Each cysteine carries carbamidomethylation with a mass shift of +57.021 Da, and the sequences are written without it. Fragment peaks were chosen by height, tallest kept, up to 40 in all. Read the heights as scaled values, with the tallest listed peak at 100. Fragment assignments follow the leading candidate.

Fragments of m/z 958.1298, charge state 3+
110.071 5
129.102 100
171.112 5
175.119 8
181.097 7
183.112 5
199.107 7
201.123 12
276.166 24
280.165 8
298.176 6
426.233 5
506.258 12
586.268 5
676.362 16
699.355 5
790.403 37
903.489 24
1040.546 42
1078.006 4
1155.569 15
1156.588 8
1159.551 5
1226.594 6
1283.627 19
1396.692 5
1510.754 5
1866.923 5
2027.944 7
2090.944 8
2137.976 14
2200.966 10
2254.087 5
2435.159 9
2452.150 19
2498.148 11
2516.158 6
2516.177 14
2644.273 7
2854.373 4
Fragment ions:
175.12,y1
276.17,y2
506.26,y4
676.36,y6
790.40,y7
903.49,y8
1040.55,y9
1155.57,y10
1283.63,y11
1396.69,y12
1510.75,y13
2090.94,y17
1159.55,y19++
2516.18,y21
2644.27,y22
2200.97,y18-H2O
2498.15,y21-H2O
201.12,a2
171.11,internal GL
181.10,internal PT-H2O
199.11,internal PT
280.17,internal PTV-H2O
298.18,internal PTV
426.23,internal PTVQ
586.27,internal PTVQC
110.07,Imm-H
Proposed sequence: EVKPTVQCICM[+15.9949]NLQDHLNGLTETR (prob. 99%)
Mods: oxidation on M11 | Theoretical neutral mass: 2871.3677 Da | Precursor mass error: -0.1 ppm | Matched intensity: 62% | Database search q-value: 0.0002 | Observed mass: 2871.368 Da | Order not shown by the fragments: E1-V2, P4-T5, V6-Q7, C8-M11, G19-L20, T21-E22

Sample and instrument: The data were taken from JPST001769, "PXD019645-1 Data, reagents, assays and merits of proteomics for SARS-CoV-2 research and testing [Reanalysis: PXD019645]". Digestion of the proteins employed trypsin. For these measurements the instrument was Orbitrap Fusion Lumos.